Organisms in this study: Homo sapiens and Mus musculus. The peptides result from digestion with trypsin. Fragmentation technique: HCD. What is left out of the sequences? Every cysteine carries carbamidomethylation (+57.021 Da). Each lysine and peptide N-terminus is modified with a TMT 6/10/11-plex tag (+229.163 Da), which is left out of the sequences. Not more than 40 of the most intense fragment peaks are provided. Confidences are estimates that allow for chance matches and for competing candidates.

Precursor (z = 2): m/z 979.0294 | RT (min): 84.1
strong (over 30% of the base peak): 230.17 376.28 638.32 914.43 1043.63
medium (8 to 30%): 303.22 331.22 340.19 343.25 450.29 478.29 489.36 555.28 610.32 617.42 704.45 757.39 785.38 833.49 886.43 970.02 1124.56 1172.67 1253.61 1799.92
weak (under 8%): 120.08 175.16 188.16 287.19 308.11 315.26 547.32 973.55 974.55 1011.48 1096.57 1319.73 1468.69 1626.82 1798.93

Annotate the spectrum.
immonium F 120.08
cleaved tag 230.17
a1 303.22
int FC 308.11
b1 331.22
int EPL 340.19
y1 376.28
a2 450.29
b2 478.29
y2 489.36
int PLESQ 555.28
a3 610.32
y3 617.42
b3 638.32
y4 704.45
a4 757.39
b4 785.38
y5 833.49
a5 886.43
b5 914.43
prec-H2O^2 970.02
b6 1011.48
y7 1043.63
a7 1096.57
b7 1124.56
y8 1172.67
b8 1253.61
y9 1319.73
b10 1468.69
y11 1626.82

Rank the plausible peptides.
TFCFEPLESQIK - 99%

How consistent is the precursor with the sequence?
We calculate m/z 979.0289, so the error is +0.5 ppm.